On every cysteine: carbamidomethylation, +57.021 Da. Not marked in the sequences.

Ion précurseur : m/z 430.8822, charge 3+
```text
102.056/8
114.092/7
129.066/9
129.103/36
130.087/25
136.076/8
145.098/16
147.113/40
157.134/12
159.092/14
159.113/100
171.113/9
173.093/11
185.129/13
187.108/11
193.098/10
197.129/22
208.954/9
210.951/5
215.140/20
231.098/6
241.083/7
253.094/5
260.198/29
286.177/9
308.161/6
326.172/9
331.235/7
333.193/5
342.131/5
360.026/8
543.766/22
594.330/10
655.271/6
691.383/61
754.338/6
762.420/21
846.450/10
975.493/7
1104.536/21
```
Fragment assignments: 159.113 a2 | 147.113 y1 | 129.103 y1-H2O | 130.087 y1-NH3 | 543.766 y8-H2O++ | 1104.536 y8 | 159.092 W immonium | 187.108 b2 | 846.450 y6 | 102.056 E immonium | 975.493 y7 | 333.193 y2
Proposed peptide: SVEEEERVWK
Posterior probability: 99%
Modifications: none
Monoisotopic mass: 1289.6252 Da
Precursor mass error: -0.3 ppm
Intensity explained: 46%
Species: Mus musculus

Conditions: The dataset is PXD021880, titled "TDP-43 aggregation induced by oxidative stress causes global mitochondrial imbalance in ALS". Material from Mus musculus was analysed. The sample was digested using trypsin. MS/MS acquired on Q Exactive HF. Note that fragments of known charge are reported as if singly charged.